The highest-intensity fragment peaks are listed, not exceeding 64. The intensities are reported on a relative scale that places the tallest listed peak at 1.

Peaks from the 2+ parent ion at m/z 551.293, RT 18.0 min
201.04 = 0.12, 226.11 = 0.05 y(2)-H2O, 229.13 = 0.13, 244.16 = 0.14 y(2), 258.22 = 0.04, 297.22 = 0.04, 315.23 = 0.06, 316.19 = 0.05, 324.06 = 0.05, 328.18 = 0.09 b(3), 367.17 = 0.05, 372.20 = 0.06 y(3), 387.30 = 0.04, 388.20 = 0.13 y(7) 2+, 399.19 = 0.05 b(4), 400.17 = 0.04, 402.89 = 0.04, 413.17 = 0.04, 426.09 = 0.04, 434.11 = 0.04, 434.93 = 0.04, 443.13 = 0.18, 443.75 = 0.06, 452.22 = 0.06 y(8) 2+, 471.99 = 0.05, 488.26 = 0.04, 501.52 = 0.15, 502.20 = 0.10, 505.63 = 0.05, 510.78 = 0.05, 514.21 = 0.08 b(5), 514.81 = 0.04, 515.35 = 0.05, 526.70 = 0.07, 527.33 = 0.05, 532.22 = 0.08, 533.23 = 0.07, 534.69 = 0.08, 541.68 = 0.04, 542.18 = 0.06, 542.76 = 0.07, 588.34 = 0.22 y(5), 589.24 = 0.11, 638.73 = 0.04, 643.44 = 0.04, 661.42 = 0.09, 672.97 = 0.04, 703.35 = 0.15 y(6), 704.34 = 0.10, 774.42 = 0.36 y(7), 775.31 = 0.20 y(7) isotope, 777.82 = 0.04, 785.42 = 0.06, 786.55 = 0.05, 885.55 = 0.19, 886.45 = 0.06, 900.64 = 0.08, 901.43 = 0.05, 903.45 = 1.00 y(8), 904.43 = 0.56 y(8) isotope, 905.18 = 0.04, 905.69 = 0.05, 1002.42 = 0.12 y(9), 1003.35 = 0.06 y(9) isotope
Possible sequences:
1) VVEADSEKPK | 0.99
Modified residues: none
Theoretical neutral mass: 1100.5714 Da
Intensity explained: 51%
Order not fixed by the main ion series: S6-E7, P9-K10

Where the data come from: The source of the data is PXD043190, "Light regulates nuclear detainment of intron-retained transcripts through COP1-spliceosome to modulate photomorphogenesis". organism=Arabidopsis thaliana. Conditions of this sample: genotype: DCS6 overexpression (YFP tag); treatment: immunoprecipitation bait DCS6 (YFP tag). Digestion protease: trypsin. Mass spectrometer Orbitrap Fusion, fragmentation HCD. MS2 resolution: low (0.5 m/z tolerance).